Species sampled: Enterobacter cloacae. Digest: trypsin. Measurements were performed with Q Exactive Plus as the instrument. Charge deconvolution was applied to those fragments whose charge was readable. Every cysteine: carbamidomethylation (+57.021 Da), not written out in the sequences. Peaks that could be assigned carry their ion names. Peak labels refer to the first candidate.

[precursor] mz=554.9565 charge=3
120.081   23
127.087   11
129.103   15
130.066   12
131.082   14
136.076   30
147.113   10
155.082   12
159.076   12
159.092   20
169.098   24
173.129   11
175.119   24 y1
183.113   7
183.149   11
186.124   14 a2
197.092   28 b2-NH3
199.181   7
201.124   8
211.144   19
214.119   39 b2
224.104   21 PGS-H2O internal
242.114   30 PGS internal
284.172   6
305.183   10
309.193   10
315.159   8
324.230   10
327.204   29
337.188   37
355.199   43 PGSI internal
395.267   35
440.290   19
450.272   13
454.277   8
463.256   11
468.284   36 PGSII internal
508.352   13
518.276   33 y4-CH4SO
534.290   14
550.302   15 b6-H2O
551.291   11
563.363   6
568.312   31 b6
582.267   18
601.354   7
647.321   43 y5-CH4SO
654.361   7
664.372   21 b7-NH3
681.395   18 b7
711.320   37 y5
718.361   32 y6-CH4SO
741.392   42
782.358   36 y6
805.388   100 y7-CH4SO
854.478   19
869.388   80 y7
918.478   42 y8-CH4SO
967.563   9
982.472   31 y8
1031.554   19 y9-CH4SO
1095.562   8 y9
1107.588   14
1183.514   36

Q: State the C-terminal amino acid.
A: Arginine [R].

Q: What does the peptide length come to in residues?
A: The peptide has 15 residues.

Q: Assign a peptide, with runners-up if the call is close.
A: VNPGSIILSAEM(ox)M(ox)LR
Confidence in the match: secure, 99%

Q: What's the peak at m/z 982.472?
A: The identity of the m/z 982.472 peak is y8: the last 8 residues (LSAEMMLR), charge 1+.

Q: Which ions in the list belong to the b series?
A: b2, b6 and b7.

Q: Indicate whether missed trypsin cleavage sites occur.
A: None present.